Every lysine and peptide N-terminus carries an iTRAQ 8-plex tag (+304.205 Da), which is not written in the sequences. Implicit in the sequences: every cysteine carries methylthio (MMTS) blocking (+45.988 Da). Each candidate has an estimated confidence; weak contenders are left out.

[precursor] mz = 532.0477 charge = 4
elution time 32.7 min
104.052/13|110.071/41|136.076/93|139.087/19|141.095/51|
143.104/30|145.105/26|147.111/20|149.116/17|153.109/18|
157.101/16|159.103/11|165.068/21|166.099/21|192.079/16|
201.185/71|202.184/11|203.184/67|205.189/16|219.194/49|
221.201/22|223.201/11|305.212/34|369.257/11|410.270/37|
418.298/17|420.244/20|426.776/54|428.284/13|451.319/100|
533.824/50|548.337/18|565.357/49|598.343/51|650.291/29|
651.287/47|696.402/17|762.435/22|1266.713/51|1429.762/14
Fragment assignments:
451.32,y1 +K
565.36,y2 +N
696.40,y3 +M
369.26,b1²⁺ +K
426.78,b2²⁺ +D
533.82,b4²⁺ +VD
598.34,b5²⁺ +E
1266.71,b6 +A
1429.76,b7 +Y
548.34,y2-NH3
104.05,Imm-M
136.08,Imm-Y
305.21,whole tag
Proposed sequence: KDVDEAYMNK
Confidence: very high
Modified residues: only the fixed ones
Elemental formula: C72[13C]21H153N22[15N]3O28S
Precursor error: -1.7 ppm
Backbone bonds with an ion: 8 of 9
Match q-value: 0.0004
Source protein: Keratin, type II cytoskeletal 8 (KRT8, P05787)
Neutral mass: 2124.162 Da

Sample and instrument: Sample species: Homo sapiens. Conditions of this sample: strain: Calu-3; material: cells. Digested with trypsin. Data acquired on TripleTOF 5600.